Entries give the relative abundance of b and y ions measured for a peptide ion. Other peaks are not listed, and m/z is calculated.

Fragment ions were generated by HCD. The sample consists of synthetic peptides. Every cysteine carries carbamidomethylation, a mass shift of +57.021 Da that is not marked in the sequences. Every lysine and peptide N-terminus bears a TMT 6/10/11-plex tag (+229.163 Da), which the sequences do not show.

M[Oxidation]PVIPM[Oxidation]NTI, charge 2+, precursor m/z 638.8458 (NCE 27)
233.150 4 y2
347.193 2 y3
377.206 5 b1
591.281 34 y5
686.411 100 b4
930.499 8 b6
1044.542 3 b7

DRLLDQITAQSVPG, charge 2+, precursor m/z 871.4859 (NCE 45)
173.092 100 y2
345.197 15 b1
501.298 13 b2
542.322 20 b7(2+)
592.845 20 b8(2+)
614.382 4 b3
628.364 5 b9(2+)
692.393 6 b10(2+)
727.466 5 b4
842.493 53 b5
970.552 16 b6

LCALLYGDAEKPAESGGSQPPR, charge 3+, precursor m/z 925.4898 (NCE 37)
175.119 12 y1
272.172 5 y2
343.254 43 b1
369.224 39 y3
497.283 5 y4
503.285 35 b2
541.765 1 y11(2+)
574.322 49 b3
584.315 3 y5
641.337 4 y6
687.406 74 b4
698.358 10 y7
720.394 46 y12(2+)
784.915 8 y13(2+)
785.390 40 y8
800.490 64 b5
820.434 90 y14(2+)
846.973 50 b11(2+)
877.947 5 y15(2+)
895.500 4 b12(2+)
906.458 16 y16(2+)
914.433 10 y9
931.018 5 b13(2+)
963.553 21 b6
985.470 9 y10
987.990 19 y17(2+)
995.540 11 b14(2+)
1020.575 6 b7
1039.056 2 b15(2+)
1044.532 14 y18(2+)
1067.566 3 b16(2+)
1082.522 100 y11
1096.077 4 b17(2+)
1101.074 9 y19(2+)
1135.602 38 b8
1136.592 25 y20(2+)
1139.593 6 b18(2+)
1203.622 9 b19(2+)
1206.639 6 b9
1216.608 14 y21(2+)
1300.675 7 b21(2+)
1335.682 12 b10
1439.780 5 y12
1568.823 2 y13
1639.860 5 y14
1692.939 2 b11
1811.909 4 y16
1974.972 2 y17

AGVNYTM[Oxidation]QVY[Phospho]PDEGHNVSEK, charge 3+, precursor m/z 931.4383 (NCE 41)
301.207 19 b1
358.229 29 b2
376.276 54 y1
457.297 46 b3
471.764 9 y6(2+)
505.318 25 y2
571.340 100 b4
592.350 94 y3
670.836 12 y10(2+)
691.419 42 y4
734.403 53 b5
805.462 55 y5
835.451 57 b6
942.521 9 y6
982.487 10 b7
999.542 18 y7
1110.545 12 b8
1128.585 7 y8
1340.664 13 y10

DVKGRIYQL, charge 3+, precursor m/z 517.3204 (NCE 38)
132.102 29 y1
260.160 12 y2
345.197 68 b1
401.265 66 b3(2+)
423.224 7 y3
429.776 22 b4(2+)
444.266 15 b2
507.827 17 b5(2+)
553.848 15 y7(2+)
564.369 5 b6(2+)
603.382 100 y8(2+)
645.900 22 b7(2+)
709.930 7 b8(2+)
749.430 5 y6

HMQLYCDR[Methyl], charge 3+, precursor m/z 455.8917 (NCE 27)
184.118 4 b1(2+)
189.135 15 y1
232.600 1 y3(2+)
249.638 7 b2(2+)
304.162 7 y2
313.668 100 b3(2+)
314.131 14 y4(2+)
367.229 59 b1
370.210 26 b4(2+)
434.703 2 y6(2+)
451.741 2 b5(2+)
464.192 56 y3
498.270 37 b2
626.328 35 b3
627.255 80 y4
739.412 13 b4
740.340 52 y5
868.398 9 y6

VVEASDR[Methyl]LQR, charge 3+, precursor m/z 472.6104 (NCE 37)
175.119 69 y1
293.693 100 y4(2+)
303.178 17 y2
329.239 51 b1
351.206 8 y5(2+)
394.722 3 y6(2+)
416.262 37 y3
428.307 69 b2
430.241 65 y7(2+)
494.762 6 y8(2+)
500.785 32 b7(2+)
544.296 37 y9(2+)
557.350 90 b3
586.378 7 y4
621.356 45 b9(2+)
628.387 29 b4
715.419 8 b5
830.446 26 b6
1087.585 3 y9

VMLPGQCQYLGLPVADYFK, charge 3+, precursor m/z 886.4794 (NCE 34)
376.276 24 y1
460.279 12 b2
523.344 19 y2
534.800 25 y7(2+)
573.363 84 b3
686.407 25 y3
727.437 7 b5
801.434 18 y4
855.496 40 b6
872.472 29 y5
971.540 8 y6
1015.527 11 b7
1068.593 100 y7
1143.585 17 b8
1238.698 18 y9
1476.754 5 b11

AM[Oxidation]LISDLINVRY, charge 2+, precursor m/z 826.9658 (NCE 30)
301.207 36 b1
338.182 8 y2
437.251 6 y3
448.243 13 b2
551.294 8 y4
561.327 13 b3
664.378 7 y5
674.411 12 b4
736.429 30 b11(2+)
761.443 5 b5
777.462 100 y6
876.470 41 b6
892.489 5 y7
979.521 19 y8
989.554 13 b7
1092.605 12 y9
1102.638 6 b8
1205.689 8 y10
1216.681 3 b9
1315.749 1 b10
1352.724 2 y11